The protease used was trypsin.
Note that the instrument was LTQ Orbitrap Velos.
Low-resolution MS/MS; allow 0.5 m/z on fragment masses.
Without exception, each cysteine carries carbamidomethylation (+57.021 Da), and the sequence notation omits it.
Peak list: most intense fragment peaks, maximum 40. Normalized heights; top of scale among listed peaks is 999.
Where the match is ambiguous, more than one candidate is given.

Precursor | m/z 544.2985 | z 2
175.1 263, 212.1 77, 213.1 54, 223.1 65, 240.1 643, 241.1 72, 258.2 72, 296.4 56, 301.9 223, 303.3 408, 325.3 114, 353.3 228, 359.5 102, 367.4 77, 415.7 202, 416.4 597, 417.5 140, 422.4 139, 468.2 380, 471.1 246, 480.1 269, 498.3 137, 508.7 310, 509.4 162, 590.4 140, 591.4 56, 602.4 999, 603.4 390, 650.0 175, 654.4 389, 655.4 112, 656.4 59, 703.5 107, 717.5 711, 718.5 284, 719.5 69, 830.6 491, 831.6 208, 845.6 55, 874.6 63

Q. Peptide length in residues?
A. Peptide length = 8 residues.

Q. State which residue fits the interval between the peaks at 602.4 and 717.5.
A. With a residue mass of 115.0, aspartate (D) matches the gap of 115.1.

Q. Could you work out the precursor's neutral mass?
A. It comes to 1086.582 Da, via (m/z − 1.00728) × 2.

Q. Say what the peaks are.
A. 175.1 (y1 +R), 303.3 (y2 +K), 416.4 (y3 +L), 602.4 (y4 +W), 301.9 (y4^2), 717.5 (y5 +D), 359.5 (y5^2), 830.6 (y6 +L), 480.1 (y7^2 +Q), 258.2 (b2 +EQ), 240.1 (b2-H2O), 353.3 (b3-H2O), 468.2 (b4-H2O), 654.4 (b5-H2O), 417.5 (y3 13C), 603.4 (y4 13C), 718.5 (y5 13C), 831.6 (y6 13C)

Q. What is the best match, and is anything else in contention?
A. EQLDWLKR (secure)

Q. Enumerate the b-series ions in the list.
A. b2.

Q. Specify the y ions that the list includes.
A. y1, y2, y3, y4, y5, y6 and y7.

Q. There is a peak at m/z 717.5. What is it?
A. The annotation at m/z 717.5 is y5, which stands for the last 5 residues (DWLKR), charge 1+.